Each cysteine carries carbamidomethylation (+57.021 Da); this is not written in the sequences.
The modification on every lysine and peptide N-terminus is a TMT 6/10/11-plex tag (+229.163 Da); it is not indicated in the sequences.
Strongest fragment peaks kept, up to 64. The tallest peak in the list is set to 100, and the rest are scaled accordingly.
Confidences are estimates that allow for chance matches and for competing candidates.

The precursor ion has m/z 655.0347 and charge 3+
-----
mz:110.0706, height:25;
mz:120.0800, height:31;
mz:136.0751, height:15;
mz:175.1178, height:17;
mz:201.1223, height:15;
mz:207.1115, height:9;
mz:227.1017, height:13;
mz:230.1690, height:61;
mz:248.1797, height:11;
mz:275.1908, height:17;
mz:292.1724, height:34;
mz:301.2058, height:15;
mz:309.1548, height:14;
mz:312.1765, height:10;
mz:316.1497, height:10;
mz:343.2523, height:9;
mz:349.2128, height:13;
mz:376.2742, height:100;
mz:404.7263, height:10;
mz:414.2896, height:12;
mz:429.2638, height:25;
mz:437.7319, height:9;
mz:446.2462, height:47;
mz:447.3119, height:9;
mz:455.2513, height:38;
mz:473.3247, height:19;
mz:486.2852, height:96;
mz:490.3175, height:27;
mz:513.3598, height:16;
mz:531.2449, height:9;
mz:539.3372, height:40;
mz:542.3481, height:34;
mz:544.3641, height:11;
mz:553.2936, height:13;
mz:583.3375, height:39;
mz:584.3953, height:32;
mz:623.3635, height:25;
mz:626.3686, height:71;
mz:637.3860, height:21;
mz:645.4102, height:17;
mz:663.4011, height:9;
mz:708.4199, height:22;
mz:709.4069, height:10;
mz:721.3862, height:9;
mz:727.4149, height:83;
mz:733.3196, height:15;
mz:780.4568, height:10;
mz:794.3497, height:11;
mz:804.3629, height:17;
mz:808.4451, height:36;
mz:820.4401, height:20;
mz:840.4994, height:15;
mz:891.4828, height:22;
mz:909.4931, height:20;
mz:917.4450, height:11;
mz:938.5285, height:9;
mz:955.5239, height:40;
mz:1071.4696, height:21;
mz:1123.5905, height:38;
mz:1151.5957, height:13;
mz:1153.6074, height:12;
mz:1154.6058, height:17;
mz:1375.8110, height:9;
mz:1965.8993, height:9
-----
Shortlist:
1. AQGPPQTVDITSYK | 99%
Mods: only the fixed ones; Calculated monoisotopic mass: 1962.0828 Da; Precursor mass error: -0.3 ppm; Backbone bonds with an ion: 12 of 13; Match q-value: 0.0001; Order not shown by the fragments: P5-Q6
Peak assignments: 136.08 (imm. Y), 201.12 (TV internal), 230.17 (whole tag), 301.21 (b1), 316.15 (TVD internal), 376.27 (y1), 429.26 (b2), 486.29 (b3), 539.34 (y2), 583.34 (b4), 626.37 (y3), 709.41 (y4-H2O), 727.41 (y4), 780.46 (a6), 808.45 (b6), 840.50 (y5), 891.48 (b7-H2O), 909.49 (b7), 955.52 (y6), 1123.59 (b9)

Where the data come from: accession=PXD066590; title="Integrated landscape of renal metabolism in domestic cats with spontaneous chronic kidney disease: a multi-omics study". Species: Felis catus. Recorded for this sample: material: kidney cortex. Proteolysis: trypsin. The measurements were made on Orbitrap Fusion Lumos.